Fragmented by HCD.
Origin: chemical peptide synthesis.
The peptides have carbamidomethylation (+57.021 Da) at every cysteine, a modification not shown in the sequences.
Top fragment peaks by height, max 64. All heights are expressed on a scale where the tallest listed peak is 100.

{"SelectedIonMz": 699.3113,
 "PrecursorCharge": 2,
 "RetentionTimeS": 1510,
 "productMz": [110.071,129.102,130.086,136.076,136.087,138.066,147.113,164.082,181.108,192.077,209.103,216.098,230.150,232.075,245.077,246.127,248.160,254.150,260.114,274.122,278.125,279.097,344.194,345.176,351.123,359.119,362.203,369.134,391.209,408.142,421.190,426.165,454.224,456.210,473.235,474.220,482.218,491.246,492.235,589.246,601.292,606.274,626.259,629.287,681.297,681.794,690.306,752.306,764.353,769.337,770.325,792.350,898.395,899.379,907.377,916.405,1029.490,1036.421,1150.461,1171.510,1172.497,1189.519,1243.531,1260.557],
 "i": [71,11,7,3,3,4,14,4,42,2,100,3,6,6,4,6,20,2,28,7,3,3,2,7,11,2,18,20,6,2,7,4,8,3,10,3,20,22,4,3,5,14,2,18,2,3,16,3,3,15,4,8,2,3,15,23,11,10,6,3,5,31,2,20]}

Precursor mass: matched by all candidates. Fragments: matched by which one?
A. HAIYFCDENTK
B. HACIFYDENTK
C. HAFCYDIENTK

The answer is HACIFYDENTK, option B. Number of matched b and y ions: 13 for A, 19 for B and 11 for C.

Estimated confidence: very strong, 99%
Marked peaks: b2 (209.103), imm. H (110.071), a2 (181.108), y9 (1189.519), y7 (916.405), y4 (491.246), b4 (482.218), y2 (248.160), y10 (1260.557), b3 (369.134), b5 (629.287), y3 (362.203), parent-H2O^2+ (690.306), y6 (769.337), b7 (907.377), y5 (606.274), y1 (147.113), y8 (1029.490), y1-H2O (129.102), b3-H2O (351.123), y4-H2O (473.235), b8 (1036.421), a4 (454.224), b6 (792.350), internal-CIF (421.190), y1-NH3 (130.086), internal-CI (274.122), y3-NH3 (345.176), internal-AC (232.075), internal-CI-CO (246.127), y2-H2O (230.150), b9 (1150.461), y9-NH3 (1172.497), a5 (601.292), internal-FYD (426.165), internal-DE (245.077), y9-H2O (1171.510), y7-NH3 (899.379), y4-NH3 (474.220), y5-NH3 (589.246), internal-YD (279.097), imm. Y (136.076), y6-NH3 (752.306), internal-NT (216.098), a6 (764.353), internal-DEN (359.119), internal-YDE (408.142), y7-H2O (898.395), y3-H2O (344.194), y10-NH3 (1243.531), b10^2+ (626.259)